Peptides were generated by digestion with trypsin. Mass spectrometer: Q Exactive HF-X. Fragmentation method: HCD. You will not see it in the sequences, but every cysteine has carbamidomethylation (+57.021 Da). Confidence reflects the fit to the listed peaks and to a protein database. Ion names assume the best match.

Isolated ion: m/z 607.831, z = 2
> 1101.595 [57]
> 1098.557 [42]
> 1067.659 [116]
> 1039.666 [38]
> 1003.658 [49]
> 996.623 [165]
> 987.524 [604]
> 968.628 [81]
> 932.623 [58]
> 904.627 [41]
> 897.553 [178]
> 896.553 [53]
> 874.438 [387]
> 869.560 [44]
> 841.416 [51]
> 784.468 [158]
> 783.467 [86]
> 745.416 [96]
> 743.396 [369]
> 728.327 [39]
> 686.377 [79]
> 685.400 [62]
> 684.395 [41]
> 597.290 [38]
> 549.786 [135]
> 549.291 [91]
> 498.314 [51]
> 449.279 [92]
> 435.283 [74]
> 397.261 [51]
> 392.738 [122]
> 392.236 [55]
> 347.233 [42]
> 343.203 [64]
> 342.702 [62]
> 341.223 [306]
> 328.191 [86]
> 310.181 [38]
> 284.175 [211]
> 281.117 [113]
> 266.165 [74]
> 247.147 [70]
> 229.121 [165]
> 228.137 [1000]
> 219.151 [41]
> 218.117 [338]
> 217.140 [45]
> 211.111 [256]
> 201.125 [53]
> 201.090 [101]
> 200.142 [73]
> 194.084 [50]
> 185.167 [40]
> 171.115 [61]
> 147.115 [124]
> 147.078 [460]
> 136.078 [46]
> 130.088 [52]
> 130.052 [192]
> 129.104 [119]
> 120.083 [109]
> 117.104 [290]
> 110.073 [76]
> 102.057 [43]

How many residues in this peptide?
The peptide has 11 residues.

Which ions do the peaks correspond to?
147.115 [y(1)]; 284.175 [y(2)]; 397.261 [y(3)]; 498.314 [y(4)]; 686.377 [y(6)]; 743.396 [y(7)]; 874.438 [y(8)]; 987.524 [y(9)]; 228.137 [b(2)]; 341.223 [b(3)]; 129.104 [y(1)-H2O]; 130.088 [y(1)-NH3]; 266.165 [y(2)-H2O]; 1098.557 [y(10)-NH3]; 549.291 [y(10)-H2O 2+]; 549.786 [y(10)-NH3 2+]; 211.111 [b(2)-NH3]; 200.142 [a(2)]; 110.073 [immonium H]

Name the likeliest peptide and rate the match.
VQLMGGMTLHK
Certainty: 0.99

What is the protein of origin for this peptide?
Protein translocase subunit SecA (secA, A0AAW9JZ44, Carnobacterium maltaromaticum), residues 84 to 94.